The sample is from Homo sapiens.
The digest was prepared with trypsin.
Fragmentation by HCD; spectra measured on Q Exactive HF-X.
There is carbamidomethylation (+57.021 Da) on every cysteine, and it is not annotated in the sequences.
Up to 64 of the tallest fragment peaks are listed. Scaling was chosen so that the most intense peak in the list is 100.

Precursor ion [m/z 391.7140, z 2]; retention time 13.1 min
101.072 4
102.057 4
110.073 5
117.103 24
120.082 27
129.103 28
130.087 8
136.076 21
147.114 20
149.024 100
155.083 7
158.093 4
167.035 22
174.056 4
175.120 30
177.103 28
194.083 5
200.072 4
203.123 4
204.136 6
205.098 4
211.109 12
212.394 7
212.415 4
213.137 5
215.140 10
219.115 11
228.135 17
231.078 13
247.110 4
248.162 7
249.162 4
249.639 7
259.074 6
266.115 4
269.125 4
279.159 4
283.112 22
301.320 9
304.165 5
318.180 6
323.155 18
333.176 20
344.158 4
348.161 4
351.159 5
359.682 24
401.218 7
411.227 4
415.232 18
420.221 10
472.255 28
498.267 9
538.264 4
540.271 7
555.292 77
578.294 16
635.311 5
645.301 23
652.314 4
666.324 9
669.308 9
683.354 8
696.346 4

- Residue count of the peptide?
  Residues: 7.

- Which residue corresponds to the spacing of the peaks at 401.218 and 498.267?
  gap=97.049; residue=proline (P); residue mass=97.053

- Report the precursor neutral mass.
  781.413 Da [(m/z − 1.00728) × 2].

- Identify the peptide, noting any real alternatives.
  VQGPPER, probability 0.99

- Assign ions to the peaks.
  y1 175.120
y2 304.165
y3 401.218
y4 498.267
y4^2 249.639
y5 555.292
y6 683.354
b2 228.135
y1-NH3 158.093
y5-NH3 538.264
y6-NH3 666.324
y6-H2O^2 333.176
b2-NH3 211.109
immonium Q 101.072
immonium E 102.057

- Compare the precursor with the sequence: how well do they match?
  m/z (calc) = 391.7114; error = +6.6 ppm.